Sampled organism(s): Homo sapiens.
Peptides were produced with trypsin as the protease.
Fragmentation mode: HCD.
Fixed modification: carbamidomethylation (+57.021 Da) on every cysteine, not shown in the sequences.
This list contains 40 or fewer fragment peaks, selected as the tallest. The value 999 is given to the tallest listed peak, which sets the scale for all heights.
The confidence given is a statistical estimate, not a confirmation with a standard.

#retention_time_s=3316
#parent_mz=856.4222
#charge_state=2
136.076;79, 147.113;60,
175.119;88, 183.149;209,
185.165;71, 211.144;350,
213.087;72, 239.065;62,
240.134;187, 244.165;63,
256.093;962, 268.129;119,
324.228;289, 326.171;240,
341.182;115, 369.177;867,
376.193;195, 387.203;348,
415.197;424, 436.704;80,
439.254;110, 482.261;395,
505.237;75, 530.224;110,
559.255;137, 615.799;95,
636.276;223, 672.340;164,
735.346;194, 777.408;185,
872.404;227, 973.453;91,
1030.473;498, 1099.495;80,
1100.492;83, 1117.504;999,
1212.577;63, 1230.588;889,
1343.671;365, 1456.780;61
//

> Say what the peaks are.
| m/z | ion |
|---|---|
| 175.119 | y1 +R |
| 376.193 | y4 +GSG |
| 505.237 | y5 +E |
| 636.276 | y6 +M |
| 735.346 | y7 +V |
| 872.404 | y8 +H |
| 436.704 | y8++ |
| 973.453 | y9 +T |
| 1030.473 | y10 +G |
| 1117.504 | y11 +S |
| 559.255 | y11++ |
| 1230.588 | y12 +L |
| 615.799 | y12++ |
| 1343.671 | y13 +L |
| 672.340 | y13++ |
| 777.408 | y15++ +PL |
| 256.093 | b2 +[+43.0058]-DP |
| 369.177 | b3 +L |
| 482.261 | b4 +L |
| 1099.495 | y11-H2O |
| 1212.577 | y12-H2O |
| 341.182 | a3 |
| 183.149 | internal-PL-CO |
| 211.144 | internal-PL |
| 324.228 | internal-PLL |
| 1100.492 | y11-H2O isotope |

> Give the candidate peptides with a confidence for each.
[+43.0058]-DPLLLSGTHVMEGSGR
Conf.: secure
Next best: none

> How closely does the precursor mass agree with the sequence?
The calculated m/z is 856.4252, so the error is -3.5 ppm.

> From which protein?
Plasma membrane calcium-transporting ATPase 1 (ATP2B1, P20020), residues 257 to 272.

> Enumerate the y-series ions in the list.
y1, y4, y5, y6, y7, y8, y9, y10, y11, y12, y13 and y15.

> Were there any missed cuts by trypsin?
The peptide contains none.